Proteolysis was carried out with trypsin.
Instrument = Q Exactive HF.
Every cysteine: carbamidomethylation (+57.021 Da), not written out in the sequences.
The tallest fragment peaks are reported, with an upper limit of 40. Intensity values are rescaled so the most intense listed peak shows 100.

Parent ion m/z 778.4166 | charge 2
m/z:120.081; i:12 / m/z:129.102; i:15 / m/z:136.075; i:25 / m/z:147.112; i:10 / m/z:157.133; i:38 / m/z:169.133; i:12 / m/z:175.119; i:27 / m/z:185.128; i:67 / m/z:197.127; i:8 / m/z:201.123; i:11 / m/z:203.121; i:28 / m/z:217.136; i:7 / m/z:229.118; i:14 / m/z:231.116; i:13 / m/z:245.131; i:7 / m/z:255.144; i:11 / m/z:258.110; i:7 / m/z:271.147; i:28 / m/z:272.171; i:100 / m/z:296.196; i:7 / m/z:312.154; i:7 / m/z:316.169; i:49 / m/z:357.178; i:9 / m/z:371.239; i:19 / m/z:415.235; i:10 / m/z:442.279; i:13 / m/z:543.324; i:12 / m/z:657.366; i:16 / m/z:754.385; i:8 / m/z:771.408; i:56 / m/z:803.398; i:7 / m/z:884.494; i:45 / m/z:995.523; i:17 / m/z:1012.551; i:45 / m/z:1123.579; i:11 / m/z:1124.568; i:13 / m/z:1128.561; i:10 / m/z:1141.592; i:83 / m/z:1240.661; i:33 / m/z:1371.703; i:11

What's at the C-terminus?
Arginine, symbol R.

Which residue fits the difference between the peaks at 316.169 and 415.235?
A difference of 99.066 is observed; it matches valine (V), residue mass 99.068.

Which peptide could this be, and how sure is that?
ALMVEQLNNTAVPR
Assignment confidence: 0.99
Other contenders: -

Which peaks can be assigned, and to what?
{"157.133": "a2", "169.133": "int VP-CO", "175.119": "y1", "185.128": "b2", "197.127": "int VP", "201.123": "int VE-CO", "203.121": "int MV-CO", "217.136": "int LM-CO", "229.118": "int VE", "231.116": "int MV", "245.131": "int LM", "255.144": "y2-NH3", "258.110": "int EQ", "272.171": "y2", "316.169": "b3", "357.178": "int VEQ", "371.239": "y3", "415.235": "b4", "442.279": "y4", "543.324": "y5", "657.366": "y6", "754.385": "y7-NH3", "771.408": "y7", "884.494": "y8", "995.523": "y9-NH3", "1012.551": "y9", "1123.579": "y10-H2O", "1124.568": "y10-NH3", "1141.592": "y10", "1240.661": "y11", "1371.703": "y12"}

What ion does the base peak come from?
The m/z 272.171 peak is y2, meaning the last 2 residues (PR), charge 1+.

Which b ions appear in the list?
b2, b3 and b4.